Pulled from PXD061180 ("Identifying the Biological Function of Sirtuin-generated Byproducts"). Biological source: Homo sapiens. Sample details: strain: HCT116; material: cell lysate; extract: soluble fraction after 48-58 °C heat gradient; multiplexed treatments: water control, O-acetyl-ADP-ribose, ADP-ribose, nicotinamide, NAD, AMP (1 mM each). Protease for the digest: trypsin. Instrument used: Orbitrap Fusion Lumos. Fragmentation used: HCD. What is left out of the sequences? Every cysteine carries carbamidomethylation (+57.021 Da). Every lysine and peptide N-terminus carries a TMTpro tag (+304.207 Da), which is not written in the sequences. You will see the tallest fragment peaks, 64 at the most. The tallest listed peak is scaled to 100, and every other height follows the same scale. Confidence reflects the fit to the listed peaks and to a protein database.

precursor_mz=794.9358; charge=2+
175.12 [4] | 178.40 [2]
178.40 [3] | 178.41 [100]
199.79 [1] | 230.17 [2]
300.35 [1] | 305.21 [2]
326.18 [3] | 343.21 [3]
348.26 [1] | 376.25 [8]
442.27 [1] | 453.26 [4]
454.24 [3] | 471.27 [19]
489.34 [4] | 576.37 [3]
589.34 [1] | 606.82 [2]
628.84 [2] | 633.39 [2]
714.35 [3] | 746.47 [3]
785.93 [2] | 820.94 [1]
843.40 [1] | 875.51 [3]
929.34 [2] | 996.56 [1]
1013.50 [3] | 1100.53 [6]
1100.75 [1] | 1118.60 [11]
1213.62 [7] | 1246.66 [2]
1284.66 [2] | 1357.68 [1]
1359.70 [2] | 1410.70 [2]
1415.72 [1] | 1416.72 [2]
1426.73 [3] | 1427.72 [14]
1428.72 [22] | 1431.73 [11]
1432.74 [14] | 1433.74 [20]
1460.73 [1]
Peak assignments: y1 (175.12); tag ion (305.21); y3-NH3 (326.18); y3 (343.21); a1 (348.26); b1 (376.25); y4-H2O (453.26); y4-NH3 (454.24); y4 (471.27); b2 (489.34); b3 (576.37); b4 (633.39); y6 (714.35); b5 (746.47); parent-H2O(2+) (785.93); y7 (843.40); b6 (875.51); y9 (1013.50); y10 (1100.53); b8 (1118.60); y11 (1213.62); b9 (1246.66)
Proposed peptides:
* AISGLEQDQPAR [secure, 99%]
Mods: only the fixed ones
Calculated monoisotopic mass: 1587.8541 Da
Organism: Homo sapiens
Precursor neutral mass: 1587.857 Da
Residues whose order the peaks leave open: Q7-D8, P10-A11